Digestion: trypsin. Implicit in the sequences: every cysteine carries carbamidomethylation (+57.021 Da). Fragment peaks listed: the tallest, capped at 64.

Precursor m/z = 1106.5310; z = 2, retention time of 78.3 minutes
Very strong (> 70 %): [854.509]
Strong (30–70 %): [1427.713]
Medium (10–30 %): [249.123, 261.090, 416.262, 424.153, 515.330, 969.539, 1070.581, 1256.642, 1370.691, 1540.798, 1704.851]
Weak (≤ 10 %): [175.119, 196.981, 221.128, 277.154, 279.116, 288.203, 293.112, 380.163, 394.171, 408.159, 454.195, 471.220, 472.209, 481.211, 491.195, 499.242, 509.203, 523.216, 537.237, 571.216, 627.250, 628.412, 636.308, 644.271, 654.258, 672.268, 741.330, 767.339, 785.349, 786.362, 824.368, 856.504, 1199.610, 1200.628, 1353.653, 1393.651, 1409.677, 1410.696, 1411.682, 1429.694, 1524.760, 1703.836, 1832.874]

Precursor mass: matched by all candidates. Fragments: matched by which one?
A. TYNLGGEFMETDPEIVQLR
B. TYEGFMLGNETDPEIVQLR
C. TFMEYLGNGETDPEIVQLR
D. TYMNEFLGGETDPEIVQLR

TFMEYLGNGETDPEIVQLR, listed as C. b and y ion matches: 9 for A, 10 for B, 18 for C and 10 for D.

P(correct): 99%
Interpreted peaks: 175.119 y1 +R, 288.203 y2 +L, 416.262 y3 +Q, 515.330 y4 +V, 628.412 y5 +I, 854.509 y7 +PE, 969.539 y8 +D, 1070.581 y9 +T, 1199.610 y10 +E, 1256.642 y11 +G, 1370.691 y12 +N, 1427.713 y13 +G, 1540.798 y14 +L, 249.123 b2 +TF, 380.163 b3 +M, 509.203 b4 +E, 672.268 b5 +Y, 785.349 b6 +L, 1353.653 y12-NH3, 1410.696 y13-NH3, 491.195 b4-H2O, 654.258 b5-H2O, 767.339 b6-H2O, 824.368 b7-H2O, 221.128 a2, 481.211 a4, 644.271 a5, 261.090 int(ME), 277.154 int(YL), 279.116 int(FM), 293.112 int(EY), 408.159 int(FME), 424.153 int(MEY), 537.237 int(MEYL)